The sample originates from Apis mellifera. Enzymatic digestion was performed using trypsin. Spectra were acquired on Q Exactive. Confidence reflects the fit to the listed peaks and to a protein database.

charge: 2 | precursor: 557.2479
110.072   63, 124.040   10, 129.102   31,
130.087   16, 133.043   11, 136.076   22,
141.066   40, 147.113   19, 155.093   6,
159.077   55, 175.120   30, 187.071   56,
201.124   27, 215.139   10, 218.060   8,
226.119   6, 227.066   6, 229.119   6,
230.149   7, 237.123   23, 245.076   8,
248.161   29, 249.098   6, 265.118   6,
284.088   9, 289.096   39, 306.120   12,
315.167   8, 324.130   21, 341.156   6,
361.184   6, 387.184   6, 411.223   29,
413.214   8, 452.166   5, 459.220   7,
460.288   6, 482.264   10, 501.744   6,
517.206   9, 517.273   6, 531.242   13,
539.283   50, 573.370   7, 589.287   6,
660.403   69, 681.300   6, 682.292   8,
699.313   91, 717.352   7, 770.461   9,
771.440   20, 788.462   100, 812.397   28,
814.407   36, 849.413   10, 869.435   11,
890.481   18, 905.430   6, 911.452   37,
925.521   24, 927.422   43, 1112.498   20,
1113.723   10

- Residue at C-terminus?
  Lysine, written K.

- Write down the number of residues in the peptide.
  A total of 10 residues.

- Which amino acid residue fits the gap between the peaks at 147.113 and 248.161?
  With a residue mass of 101.048, threonine (T) matches the gap of 101.048.

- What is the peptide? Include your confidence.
  GEDLC(+57.02)GAYTK (99%)

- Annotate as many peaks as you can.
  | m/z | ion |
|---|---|
| 129.10 | y1-18 |
| 130.09 | y1-17 |
| 133.04 | immonium C(cam) |
| 136.08 | immonium Y |
| 147.11 | y1 |
| 159.08 | a2 |
| 187.07 | b2 |
| 230.15 | y2-18 |
| 248.16 | y2 |
| 284.09 | b3-18 |
| 289.10 | int C(+57.02)GA |
| 341.16 | y6-18^2 |
| 411.22 | y3 |
| 482.26 | y4 |
| 539.28 | y5 |
| 681.30 | y6-18 |
| 682.29 | y6-17 |
| 699.31 | y6 |
| 812.40 | y7 |
| 927.42 | y8 |
Another precursor seems to contribute: DAHQSLLATR (2+), giving y1 175.12, b3 324.13, y4 460.29, y5 573.37, y6 660.40, y7 788.46, y8 925.52